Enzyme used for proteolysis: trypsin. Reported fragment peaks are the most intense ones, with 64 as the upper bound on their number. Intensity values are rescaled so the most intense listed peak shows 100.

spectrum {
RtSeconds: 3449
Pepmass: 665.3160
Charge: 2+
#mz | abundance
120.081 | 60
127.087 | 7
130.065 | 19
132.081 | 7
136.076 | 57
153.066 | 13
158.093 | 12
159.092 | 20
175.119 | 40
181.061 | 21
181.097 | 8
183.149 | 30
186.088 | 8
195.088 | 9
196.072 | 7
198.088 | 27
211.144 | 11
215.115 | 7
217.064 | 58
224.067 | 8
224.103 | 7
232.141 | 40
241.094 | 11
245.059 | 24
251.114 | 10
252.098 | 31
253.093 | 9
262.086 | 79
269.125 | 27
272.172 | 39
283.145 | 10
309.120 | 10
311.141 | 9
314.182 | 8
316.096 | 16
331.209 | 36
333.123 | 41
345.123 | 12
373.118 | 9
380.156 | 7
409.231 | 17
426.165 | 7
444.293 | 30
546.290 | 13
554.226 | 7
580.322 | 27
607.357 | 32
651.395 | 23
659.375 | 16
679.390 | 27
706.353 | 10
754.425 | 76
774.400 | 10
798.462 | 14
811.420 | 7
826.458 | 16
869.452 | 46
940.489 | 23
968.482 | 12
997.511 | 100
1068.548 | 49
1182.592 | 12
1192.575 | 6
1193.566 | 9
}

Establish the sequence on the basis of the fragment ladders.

From precursor m/z 665.3160 and charge 2+, the neutral mass comes to 1328.617 Da.

y ions in order from the C-terminus, measured from water plus a proton (19.018):
y1 175.119: +156.101 = R
y2 232.141: +57.022 = G
y3 331.209: +99.068 = V
y4 444.293: +113.084 = L/I
y5 607.357: +163.064 = Y
y6 754.425: +147.068 = F
y7 869.452: +115.027 = D
y8 940.489: +71.037 = A
y9 997.511: +57.022 = G
y10 1068.548: +71.037 = A
y11 1182.592: +114.044 = N
Remaining mass between the last y ion and MH+: 147.03 = M(+15.99)

The b series goes from the N-terminus, and its starting value is a proton (1.007):
b2 262.086: +261.079 = a gap, perhaps M(+15.99) + N
b3 333.123: +71.037 = A

The peptide matched here is M(ox)NAGADFYIVGR; its mass is calculated as 1328.618 Da. Telling L from I takes more than these masses.

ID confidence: near certain
Peaks accounted for: 120.08 imm F; 136.08 imm Y; 158.09 y1-NH3; 175.12 y1; 186.09 int NA; 198.09 b2-CH4SO; 215.12 y2-NH3; 232.14 y2; 245.06 b2-NH3; 262.09 b2; 269.13 b3-CH4SO; 283.15 int FY-CO; 311.14 int FY; 314.18 y3-NH3; 316.10 b3-NH3; 331.21 y3; 333.12 b3; 373.12 b4-NH3; 426.17 int DFY; 444.29 y4; 607.36 y5; 754.43 y6; 869.45 y7; 940.49 y8; 997.51 y9; 1068.55 y10; 1182.59 y11